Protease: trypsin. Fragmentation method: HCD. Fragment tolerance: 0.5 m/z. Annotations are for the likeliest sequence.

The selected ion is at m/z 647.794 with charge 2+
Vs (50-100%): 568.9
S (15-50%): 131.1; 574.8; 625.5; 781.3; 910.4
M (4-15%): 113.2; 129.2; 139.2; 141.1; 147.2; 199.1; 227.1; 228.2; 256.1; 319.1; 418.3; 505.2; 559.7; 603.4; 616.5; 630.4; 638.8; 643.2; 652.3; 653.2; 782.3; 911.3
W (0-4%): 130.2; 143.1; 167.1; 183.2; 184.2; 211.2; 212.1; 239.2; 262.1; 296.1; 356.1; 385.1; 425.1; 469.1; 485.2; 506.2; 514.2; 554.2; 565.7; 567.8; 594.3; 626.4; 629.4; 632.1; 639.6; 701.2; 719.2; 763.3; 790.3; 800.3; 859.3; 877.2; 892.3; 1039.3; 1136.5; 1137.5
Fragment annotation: y10^2+ at 568.9, a1 at 131.1, y8 at 910.4, y7 at 781.3, y3 at 319.1, y6 at 652.3, y5 at 505.2, precursor-H2O^2+ at 638.8, y8 13C at 911.3, y4 at 418.3, b2 at 256.1, y1 at 147.2, y6 13C at 653.2, b5 at 643.2, y7 13C at 782.3, y10 at 1136.5, y2 at 262.1, y5 13C at 506.2, y8-H2O at 892.3, b7-H2O at 859.3, b6 at 790.3, y9 at 1039.3, b4 at 514.2, b7 at 877.2, y7-H2O at 763.3, b3 at 385.1, y10 13C at 1137.5
Best match: [Carbamidomethyl]-TPEEEFSVGDK
Chance of being right: 90%
Competing matches: none in contention
Mods: carbamidomethylation on the N-terminus | Chemical formula: C55H83N13O23 | Monoisotopic mass: 1293.5725 Da | Neutral mass: 1293.573 Da